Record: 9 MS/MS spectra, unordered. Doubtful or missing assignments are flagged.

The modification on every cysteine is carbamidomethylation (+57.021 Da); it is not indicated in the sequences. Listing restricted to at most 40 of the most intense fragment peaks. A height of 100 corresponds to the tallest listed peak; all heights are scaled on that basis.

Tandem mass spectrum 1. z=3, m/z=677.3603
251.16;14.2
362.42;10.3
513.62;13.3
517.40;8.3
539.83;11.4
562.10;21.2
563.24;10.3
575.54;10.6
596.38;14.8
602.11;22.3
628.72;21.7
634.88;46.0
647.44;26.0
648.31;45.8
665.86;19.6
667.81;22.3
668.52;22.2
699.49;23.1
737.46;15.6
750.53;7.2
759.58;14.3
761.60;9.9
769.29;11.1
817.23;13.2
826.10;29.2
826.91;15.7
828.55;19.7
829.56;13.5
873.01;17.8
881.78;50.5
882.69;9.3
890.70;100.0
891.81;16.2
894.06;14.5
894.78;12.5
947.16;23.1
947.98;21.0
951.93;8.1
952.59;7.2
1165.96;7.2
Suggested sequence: HLEELDKSHLEGELRPK [0.99]
Modified residues: none | Calculated monoisotopic mass: 2029.0593 Da | Intensity explained: 54%
Marked peaks: 251.16 = b2 | 513.62 = y4 | 539.83 = y9(2+) | 602.11 = b10(2+) | 647.44 = y11(2+) | 699.49 = y6 | 737.46 = b6 | 750.53 = b13-18(2+) | 759.58 = b13(2+) | 761.60 = y13(2+) | 817.23 = y14-18(2+) | 826.10 = y14(2+) | 828.55 = y7 | 829.56 = y7+i | 881.78 = y15-18(2+) | 890.70 = y15(2+) | 894.06 = b15(2+) | 947.16 = y16(2+) | 952.59 = b8 | 1165.96 = y10

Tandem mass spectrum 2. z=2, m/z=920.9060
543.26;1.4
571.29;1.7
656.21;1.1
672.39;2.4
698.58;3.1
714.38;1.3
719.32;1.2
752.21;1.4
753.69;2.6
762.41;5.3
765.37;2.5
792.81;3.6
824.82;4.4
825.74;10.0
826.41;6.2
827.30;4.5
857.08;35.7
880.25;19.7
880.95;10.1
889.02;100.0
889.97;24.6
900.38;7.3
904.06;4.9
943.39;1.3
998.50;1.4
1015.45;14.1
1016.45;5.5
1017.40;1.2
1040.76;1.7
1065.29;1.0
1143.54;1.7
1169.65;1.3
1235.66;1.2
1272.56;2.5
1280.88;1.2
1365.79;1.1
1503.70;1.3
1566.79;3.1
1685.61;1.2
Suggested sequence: RQEEEEVDKM(+15.99)M(+15.99)EQK [0.90]
Modified residues: oxidation on M10 and oxidation on M11 | Calculated monoisotopic mass: 1839.7979 Da | Intensity explained: 16%
Marked peaks: 672.39 = b5 | 698.58 = y5 | 826.41 = y6 | 900.38 = b7 | 1015.45 = b8 | 1016.45 = b8+i | 1143.54 = b9 | 1272.56 = b10-18 | 1566.79 = b12

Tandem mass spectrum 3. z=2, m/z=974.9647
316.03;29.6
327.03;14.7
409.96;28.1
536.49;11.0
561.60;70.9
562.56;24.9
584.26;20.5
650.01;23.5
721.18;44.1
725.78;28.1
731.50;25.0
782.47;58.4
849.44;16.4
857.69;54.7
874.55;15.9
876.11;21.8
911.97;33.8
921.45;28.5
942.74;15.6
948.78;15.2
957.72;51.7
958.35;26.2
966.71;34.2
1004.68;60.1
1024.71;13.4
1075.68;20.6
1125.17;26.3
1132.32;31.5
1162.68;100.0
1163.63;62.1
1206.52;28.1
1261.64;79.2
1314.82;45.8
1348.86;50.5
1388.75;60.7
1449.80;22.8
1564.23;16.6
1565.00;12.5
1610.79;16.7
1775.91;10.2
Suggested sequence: GAAGENTSVSAGEEKKEER [0.90]
Modified residues: none | Calculated monoisotopic mass: 1947.9134 Da | Intensity explained: 50%
Marked peaks: 561.60 = y4 | 562.56 = y4+i | 584.26 = b7-17 | 725.78 = y13(2+) | 782.47 = y14(2+) | 874.55 = b10 | 1004.68 = y8 | 1075.68 = y9 | 1162.68 = y10 | 1163.63 = y10+i | 1261.64 = y11 | 1348.86 = y12 | 1388.75 = b15 | 1449.80 = y13

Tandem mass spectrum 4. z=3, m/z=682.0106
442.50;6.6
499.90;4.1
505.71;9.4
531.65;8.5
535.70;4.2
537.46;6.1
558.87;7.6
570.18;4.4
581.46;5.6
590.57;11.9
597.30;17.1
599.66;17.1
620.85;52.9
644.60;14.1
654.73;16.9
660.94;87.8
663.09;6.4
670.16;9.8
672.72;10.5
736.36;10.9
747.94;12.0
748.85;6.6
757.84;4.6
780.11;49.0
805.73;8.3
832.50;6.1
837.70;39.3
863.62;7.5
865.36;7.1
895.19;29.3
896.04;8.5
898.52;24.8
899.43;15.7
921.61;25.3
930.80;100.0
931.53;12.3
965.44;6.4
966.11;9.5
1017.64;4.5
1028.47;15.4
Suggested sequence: LAADDFRVKYETELAM(+15.99)R [0.99]
Modified residues: oxidation on M16 | Calculated monoisotopic mass: 2043.0095 Da | Intensity explained: 59%
Marked peaks: 499.90 = b9-18(2+) | 558.87 = y13(3+) | 581.46 = b10-18(2+) | 590.57 = b10(2+) | 597.30 = y14(3+) | 620.85 = y15(3+) | 644.60 = y16(3+) | 654.73 = b11(2+) | 736.36 = y6 | 780.11 = y12(2+) | 837.70 = y13(2+) | 865.36 = y7 | 895.19 = y14(2+) | 921.61 = y15-18(2+) | 930.80 = y15(2+) | 966.11 = y16(2+) | 1028.47 = y8

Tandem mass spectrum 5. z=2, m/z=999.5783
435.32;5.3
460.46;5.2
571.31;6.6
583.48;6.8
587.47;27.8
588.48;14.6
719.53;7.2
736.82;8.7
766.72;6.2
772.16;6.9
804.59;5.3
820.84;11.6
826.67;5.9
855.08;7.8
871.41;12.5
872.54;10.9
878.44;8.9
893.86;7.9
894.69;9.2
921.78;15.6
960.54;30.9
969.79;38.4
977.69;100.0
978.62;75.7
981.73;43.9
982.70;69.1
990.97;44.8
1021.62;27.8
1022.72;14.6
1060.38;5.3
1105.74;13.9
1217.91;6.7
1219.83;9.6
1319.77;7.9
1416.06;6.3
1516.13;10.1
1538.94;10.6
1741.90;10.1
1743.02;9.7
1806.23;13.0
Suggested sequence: RTPQPVTIKPPPPEVVSR [0.90]
Modified residues: none | Calculated monoisotopic mass: 1997.1422 Da | Intensity explained: 54%
Marked peaks: 460.46 = y4 | 571.31 = y5-18 | 871.41 = y16(2+) | 893.86 = b8 | 921.78 = y17(2+) | 960.54 = y9-17 | 977.69 = y9 | 978.62 = y9+i | 990.97 = prec-18(2+) | 1021.62 = b9 | 1022.72 = b9+i | 1105.74 = y10 | 1319.77 = y12 | 1516.13 = y14 | 1538.94 = b14 | 1806.23 = b17-18

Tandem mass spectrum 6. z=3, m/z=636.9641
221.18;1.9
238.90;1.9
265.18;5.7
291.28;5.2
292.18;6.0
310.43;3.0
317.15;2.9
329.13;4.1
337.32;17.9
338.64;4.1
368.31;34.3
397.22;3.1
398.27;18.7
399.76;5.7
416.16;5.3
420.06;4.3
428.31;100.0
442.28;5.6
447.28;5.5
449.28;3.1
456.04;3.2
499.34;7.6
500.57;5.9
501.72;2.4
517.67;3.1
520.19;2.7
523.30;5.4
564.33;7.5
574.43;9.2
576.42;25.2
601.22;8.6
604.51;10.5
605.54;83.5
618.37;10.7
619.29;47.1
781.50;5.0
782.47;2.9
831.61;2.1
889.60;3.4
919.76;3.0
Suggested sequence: SLM(+15.99)DLANDACQLLSGER [0.55]
Marked peaks: 574.43 = y10(2+) | 576.42 = b5 | 618.37 = b11(2+) | 619.29 = a6 | 781.50 = y14(2+)

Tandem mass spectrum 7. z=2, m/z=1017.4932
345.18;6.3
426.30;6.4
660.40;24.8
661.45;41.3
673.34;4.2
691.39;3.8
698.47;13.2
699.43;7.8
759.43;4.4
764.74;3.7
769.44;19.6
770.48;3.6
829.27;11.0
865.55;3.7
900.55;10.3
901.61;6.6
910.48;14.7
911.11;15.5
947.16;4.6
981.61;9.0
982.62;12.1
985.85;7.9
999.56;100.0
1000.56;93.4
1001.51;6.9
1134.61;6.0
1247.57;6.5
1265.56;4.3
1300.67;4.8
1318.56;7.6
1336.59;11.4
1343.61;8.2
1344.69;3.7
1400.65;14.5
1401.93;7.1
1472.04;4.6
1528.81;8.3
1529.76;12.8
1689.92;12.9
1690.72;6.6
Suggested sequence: TIYQGAGPM(+15.99)QAMAPQGAPTK [0.98]
Modified residues: oxidation on M9 | Calculated monoisotopic mass: 2032.9710 Da | Intensity explained: 34%
Marked peaks: 345.18 = y3 | 673.34 = b7-18 | 691.39 = b7 | 698.47 = y7 | 699.43 = y7+i | 769.44 = y8 | 829.27 = y17(2+) | 900.55 = y9 | 901.61 = y9+i | 910.48 = y18(2+) | 1134.61 = b11 | 1247.57 = b12-18 | 1265.56 = b12 | 1318.56 = b13-18 | 1336.59 = b13 | 1343.61 = y13 | 1344.69 = y13+i | 1400.65 = y14 | 1528.81 = y16 | 1689.92 = b17 | 1690.72 = b17+i

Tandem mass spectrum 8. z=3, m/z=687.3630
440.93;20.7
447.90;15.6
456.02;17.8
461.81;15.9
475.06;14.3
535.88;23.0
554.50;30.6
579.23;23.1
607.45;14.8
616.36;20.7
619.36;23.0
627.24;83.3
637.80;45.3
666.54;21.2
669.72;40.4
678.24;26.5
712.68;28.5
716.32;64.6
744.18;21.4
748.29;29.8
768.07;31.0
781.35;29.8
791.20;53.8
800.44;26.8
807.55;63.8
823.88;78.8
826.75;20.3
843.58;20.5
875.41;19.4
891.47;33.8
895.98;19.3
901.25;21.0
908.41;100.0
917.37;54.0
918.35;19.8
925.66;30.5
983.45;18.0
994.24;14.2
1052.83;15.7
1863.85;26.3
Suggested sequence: LQLERQLIMQSEMRER [0.90]
Modified residues: none | Calculated monoisotopic mass: 2059.0667 Da | Intensity explained: 19%
Marked peaks: 554.50 = b9-18(2+) | 627.24 = b10(2+) | 637.80 = y10-18(2+) | 807.55 = y6 | 901.25 = y14-18(2+)

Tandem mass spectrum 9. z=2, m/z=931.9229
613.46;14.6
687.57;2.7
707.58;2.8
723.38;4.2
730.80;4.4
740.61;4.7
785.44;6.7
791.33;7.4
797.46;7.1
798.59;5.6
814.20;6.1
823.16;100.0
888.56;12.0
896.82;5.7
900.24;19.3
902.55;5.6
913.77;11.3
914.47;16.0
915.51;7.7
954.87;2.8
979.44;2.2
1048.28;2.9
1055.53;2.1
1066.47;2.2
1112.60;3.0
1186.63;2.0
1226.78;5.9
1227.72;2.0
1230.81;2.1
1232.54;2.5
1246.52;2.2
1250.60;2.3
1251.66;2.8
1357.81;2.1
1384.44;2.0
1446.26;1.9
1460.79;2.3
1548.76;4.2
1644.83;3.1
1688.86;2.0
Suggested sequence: AM(+15.99)PSSM(+15.99)GGGGGGSPSPVELR [0.99]
Modified residues: oxidation on M2 and oxidation on M6 | Calculated monoisotopic mass: 1861.8298 Da | Intensity explained: 57%
Marked peaks: 613.46 = y5 | 687.57 = y15(2+) | 723.38 = a8 | 730.80 = y16(2+) | 791.33 = b9-17 | 797.46 = y7 | 823.16 = y18(2+) | 979.44 = b12 | 1055.53 = y11 | 1066.47 = b13 | 1112.60 = y12 | 1226.78 = y14 | 1227.72 = y14+i | 1232.54 = b15-18 | 1250.60 = b15 | 1460.79 = y16 | 1644.83 = y18 | 1688.86 = b19

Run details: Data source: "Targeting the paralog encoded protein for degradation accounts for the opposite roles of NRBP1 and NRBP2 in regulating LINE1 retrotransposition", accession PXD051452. The analysed material came from Homo sapiens. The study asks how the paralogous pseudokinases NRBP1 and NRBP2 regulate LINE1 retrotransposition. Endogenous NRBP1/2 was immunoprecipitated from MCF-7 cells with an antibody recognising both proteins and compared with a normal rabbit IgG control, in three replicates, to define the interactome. Proteins were digested with trypsin. Fragment tolerance: 0.5 m/z.